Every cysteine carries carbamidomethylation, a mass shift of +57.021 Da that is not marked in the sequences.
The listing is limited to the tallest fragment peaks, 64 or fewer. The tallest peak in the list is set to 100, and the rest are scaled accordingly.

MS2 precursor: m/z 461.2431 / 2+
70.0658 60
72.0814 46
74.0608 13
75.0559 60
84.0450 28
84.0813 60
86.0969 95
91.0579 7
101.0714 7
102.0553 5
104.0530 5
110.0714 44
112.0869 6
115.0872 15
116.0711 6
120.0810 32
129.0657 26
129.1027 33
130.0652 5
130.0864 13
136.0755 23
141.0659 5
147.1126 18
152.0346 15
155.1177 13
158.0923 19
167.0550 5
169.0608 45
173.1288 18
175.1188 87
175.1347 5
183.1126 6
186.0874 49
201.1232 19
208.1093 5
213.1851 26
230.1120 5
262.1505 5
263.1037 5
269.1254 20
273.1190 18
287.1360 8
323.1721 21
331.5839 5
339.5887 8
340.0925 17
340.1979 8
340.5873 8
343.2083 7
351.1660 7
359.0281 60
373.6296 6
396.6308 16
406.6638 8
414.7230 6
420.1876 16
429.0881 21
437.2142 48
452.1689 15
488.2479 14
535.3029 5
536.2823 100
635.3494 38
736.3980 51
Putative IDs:
1. GQTVVFDR (prob. 0.99)
Elemental formula: C40H64N12O13
Precursor mass error: +0.1 ppm
Matched intensity: 43%
Bond coverage: 5 of 7
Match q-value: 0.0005
Neutral mass: 920.472 Da
Identified fragments:
70.0658 60 ?
72.0814 46 immonium V
74.0608 13 immonium T
75.0559 60 ?
84.0450 28 immonium Q-NH3
84.0813 60 ?
86.0969 95 ?
91.0579 7 ?
101.0714 7 immonium Q
102.0553 5 ?
104.0530 5 ?
110.0714 44 ?
112.0869 6 immonium R-NH3
115.0872 15 ?
116.0711 6 ?
120.0810 32 immonium F
129.0657 26 ?
129.1027 33 ?
130.0652 5 ?
130.0864 13 ?
136.0755 23 ?
141.0659 5 ?
147.1126 18 ?
152.0346 15 ?
155.1177 13 ?
158.0923 19 a(2)
167.0550 5 ?
169.0608 45 b(2)-NH3
173.1288 18 ?
175.1188 87 y(1)
175.1347 5 ?
183.1126 6 ?
186.0874 49 b(2)
201.1232 19 ?
208.1093 5 ?
213.1851 26 ?
230.1120 5 ?
262.1505 5 ?
263.1037 5 ?
269.1254 20 b(3)-H2O
273.1190 18 y(2)-NH3
287.1360 8 b(3)
323.1721 21 ?
331.5839 5 ?
339.5887 8 ?
340.0925 17 ?
340.1979 8 ?
340.5873 8 ?
343.2083 7 ?
351.1660 7 ?
359.0281 60 ?
373.6296 6 ?
396.6308 16 ?
406.6638 8 ?
414.7230 6 ?
420.1876 16 y(3)-NH3
429.0881 21 ?
437.2142 48 y(3)
452.1689 15 ?
488.2479 14 ?
535.3029 5 ?
536.2823 100 y(4)
635.3494 38 y(5)
736.3980 51 y(6)

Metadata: This sample is of Dreissena polymorpha origin. Digestion of the proteins employed trypsin. Instrument: Q Exactive HF.